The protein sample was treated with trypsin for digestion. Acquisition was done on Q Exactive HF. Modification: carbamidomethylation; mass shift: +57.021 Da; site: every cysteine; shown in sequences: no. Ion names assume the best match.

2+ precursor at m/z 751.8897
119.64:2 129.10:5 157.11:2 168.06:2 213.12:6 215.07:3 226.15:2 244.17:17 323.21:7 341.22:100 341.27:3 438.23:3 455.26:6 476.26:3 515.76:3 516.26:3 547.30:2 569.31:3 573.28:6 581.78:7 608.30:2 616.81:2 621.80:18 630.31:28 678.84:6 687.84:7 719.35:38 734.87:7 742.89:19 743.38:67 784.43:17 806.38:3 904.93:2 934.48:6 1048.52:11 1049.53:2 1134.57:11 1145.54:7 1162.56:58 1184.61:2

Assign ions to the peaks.
m/z 244.17: y2 +PK
m/z 341.22: y3 +P
m/z 455.26: y4 +N
m/z 569.31: y5 +N
m/z 784.43: y7 +SK
m/z 476.26: b4
m/z 547.30: b5 +A
m/z 719.35: b7 +GD
m/z 806.38: b8 +S
m/z 934.48: b9 +K
m/z 1048.52: b10 +N
m/z 1162.56: b11 +N
m/z 581.78: b11 2+
m/z 630.31: b12 2+ +P
m/z 678.84: b13 2+ +P
m/z 129.10: y1-H2O
m/z 226.15: y2-H2O
m/z 323.21: y3-H2O
m/z 438.23: y4-NH3
m/z 515.76: b10-H2O 2+
m/z 1145.54: b11-NH3
m/z 621.80: b12-NH3 2+
m/z 1134.57: a11
m/z 742.89: parent-H2O 2+
m/z 743.38: parent-NH3 2+
m/z 516.26: b10-H2O 2+ isotope

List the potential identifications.
  RGYVAGDSKNNPPK [0.99]

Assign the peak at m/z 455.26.
m/z 455.26 is identified as y4, representing the last 4 residues (NPPK), charge 1+.

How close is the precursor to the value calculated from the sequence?
We calculate m/z 751.8891, so the error is +0.7 ppm.

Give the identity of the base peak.
Identity of m/z 341.22: y3 - the last 3 residues (PPK), charge 1+.

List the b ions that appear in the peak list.
b4, b5, b7, b8, b9, b10, b11, b12 and b13.